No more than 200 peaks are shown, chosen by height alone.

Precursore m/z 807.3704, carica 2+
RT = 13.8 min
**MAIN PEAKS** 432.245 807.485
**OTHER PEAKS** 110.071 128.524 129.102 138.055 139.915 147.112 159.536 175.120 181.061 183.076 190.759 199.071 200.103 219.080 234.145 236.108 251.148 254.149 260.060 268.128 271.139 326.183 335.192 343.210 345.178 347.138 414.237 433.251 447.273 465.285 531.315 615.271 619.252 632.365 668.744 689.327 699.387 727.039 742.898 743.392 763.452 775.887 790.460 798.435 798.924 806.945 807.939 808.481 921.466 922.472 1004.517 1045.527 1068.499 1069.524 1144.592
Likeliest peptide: AQAM[Oxidation]QM[Oxidation]GTMTVPTSK (very strong)
Mods: oxidation on M4 and oxidation on M6
Calculated mass: 1612.7259 Da
Matched intensity: 23%
Backbone bonds with an ion: 10 of 14
Residues the ladder does not order: A1-Q2, M4-Q5, G7-M9
Labelled peaks:
y1+ 147.11
y2+ 234.15
y3+ 335.19
y4+ 432.25
y5+ 531.32
y6+ 632.37
y9+ 921.47
y10+ 1068.50
b2+ 200.10
b3+ 271.14
y1-H2O+ 129.10
y4-H2O+ 414.24
b2-NH3+ 183.08
internal AM[Oxidation] 219.08
internal QAM[Oxidation] 347.14
y4+ M+1 433.25
y9+ M+1 922.47

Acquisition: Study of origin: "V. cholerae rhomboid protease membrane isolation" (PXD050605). Sampled organism(s): Vibrio cholerae O1 biovar El Tor str. N16961. Cells lysed by French Press, membranes pelleted by ultracentrifugation, SDS-PAGE gel cut into 10 bands, in-gel trypsin digestion, nanoLC-MS/MS on Orbitrap Fusion Lumos, data-dependent acquisition. Sample conditions: strain: N16961; material: membrane fraction; fraction: gel band 10. The digesting enzyme was trypsin. What were the spectra measured on? Orbitrap Fusion Lumos.